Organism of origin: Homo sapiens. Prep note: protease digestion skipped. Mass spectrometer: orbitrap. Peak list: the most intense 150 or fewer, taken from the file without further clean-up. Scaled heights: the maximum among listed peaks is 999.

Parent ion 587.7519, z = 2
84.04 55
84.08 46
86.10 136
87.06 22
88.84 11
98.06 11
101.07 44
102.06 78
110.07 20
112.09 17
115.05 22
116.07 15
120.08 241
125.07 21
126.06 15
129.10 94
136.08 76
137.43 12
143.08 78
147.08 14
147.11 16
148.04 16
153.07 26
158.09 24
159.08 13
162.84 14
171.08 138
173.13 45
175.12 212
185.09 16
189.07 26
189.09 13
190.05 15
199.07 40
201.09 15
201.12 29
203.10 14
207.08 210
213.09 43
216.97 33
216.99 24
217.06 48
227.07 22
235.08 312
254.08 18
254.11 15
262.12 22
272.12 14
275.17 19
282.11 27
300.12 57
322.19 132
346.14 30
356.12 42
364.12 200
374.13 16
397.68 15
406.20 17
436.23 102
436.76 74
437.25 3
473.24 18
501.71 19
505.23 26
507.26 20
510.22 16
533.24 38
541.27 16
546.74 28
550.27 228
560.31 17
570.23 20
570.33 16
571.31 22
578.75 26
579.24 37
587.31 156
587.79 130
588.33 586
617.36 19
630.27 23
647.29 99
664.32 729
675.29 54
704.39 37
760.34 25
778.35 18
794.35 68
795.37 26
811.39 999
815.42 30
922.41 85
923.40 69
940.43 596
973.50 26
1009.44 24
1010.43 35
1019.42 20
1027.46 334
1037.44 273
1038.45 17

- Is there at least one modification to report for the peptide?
  Yes, the peptide is modified: oxidation on M1.

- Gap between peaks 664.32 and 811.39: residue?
  The interval measures 147.07 and matches phenylalanine (F), residue mass 147.07.

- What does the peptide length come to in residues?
  Residues: 9.

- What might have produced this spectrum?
  1. M(ox)SEFNNNFR, very strong

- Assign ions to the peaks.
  {"811.39": "y6", "664.32": "y5", "940.43": "y7", "1027.46": "y8", "235.08": "b2", "120.08": "immonium F", "550.27": "y4", "175.12": "y1", "207.08": "a2", "364.12": "b3", "171.08": "b2-CH4SO", "322.19": "y2", "436.23": "y3", "647.29": "y5-NH3", "922.41": "y7-H2O", "102.06": "immonium E", "923.40": "y7-NH3", "300.12": "b3-CH4SO", "84.04": "immonium E-H2O", "217.06": "b2-H2O", "579.24": "parent-NH3 2+", "1010.43": "y8-NH3", "505.23": "y8-H2O 2+", "1009.44": "y8-H2O", "158.09": "y1-NH3", "87.06": "immonium N", "262.12": "internal-FN", "406.20": "y6 2+", "112.09": "immonium R-NH3", "397.68": "y6-NH3 2+"}

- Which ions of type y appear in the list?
  y1, y2, y3, y4, y5, y6, y7 and y8.

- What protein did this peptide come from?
  CD63 antigen (CD63, P08962), residues 112 to 120.

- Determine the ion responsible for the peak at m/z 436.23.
  m/z 436.23 = y3; the last 3 residues (NFR), charge 1+.

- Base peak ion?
  m/z 811.39 is due to y6, that is, the last 6 residues (FNNNFR), charge 1+.